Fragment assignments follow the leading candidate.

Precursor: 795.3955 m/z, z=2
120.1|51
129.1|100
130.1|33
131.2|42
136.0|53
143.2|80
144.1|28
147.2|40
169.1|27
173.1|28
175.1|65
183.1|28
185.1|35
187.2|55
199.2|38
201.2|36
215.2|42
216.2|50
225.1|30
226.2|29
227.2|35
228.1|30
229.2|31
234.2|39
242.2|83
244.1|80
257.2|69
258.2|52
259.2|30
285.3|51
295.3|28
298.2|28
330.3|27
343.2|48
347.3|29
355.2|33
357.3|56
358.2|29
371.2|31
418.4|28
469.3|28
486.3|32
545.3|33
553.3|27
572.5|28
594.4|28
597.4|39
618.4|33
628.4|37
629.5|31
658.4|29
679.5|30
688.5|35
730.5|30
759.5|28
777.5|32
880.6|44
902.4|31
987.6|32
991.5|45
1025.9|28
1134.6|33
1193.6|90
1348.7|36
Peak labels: {"129.1": "y1-H2O", "147.2": "y1", "225.1": "b2-NH3", "234.2": "y2", "242.2": "b2", "330.3": "y3-NH3", "343.2": "a3", "347.3": "y3", "371.2": "b3", "418.4": "y4", "469.3": "b4-NH3", "486.3": "b4", "618.4": "y6", "991.5": "y9", "1348.7": "y12"}
Proposed peptide: LQEDINC[+57.0215]VEAAISK, 99%
Modifications: carbamidomethylation on C7
Calculated monoisotopic mass: 1588.7767 Da
Cleavages seen: 9 of 13
Protein match: Dystonin-like (A0A913WYD5)
Order not fixed by the main ion series: L1-Q2, N6-V8, E9-A10

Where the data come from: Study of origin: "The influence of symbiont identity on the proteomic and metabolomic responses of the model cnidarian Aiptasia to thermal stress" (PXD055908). The specimen is from Exaiptasia diaphana. Sample conditions: material: host tissue fraction (symbionts removed). Digestion: trypsin. How were the spectra acquired? On Orbitrap Fusion Lumos, using HCD. The fragment scans are low resolution (about ±0.5 m/z).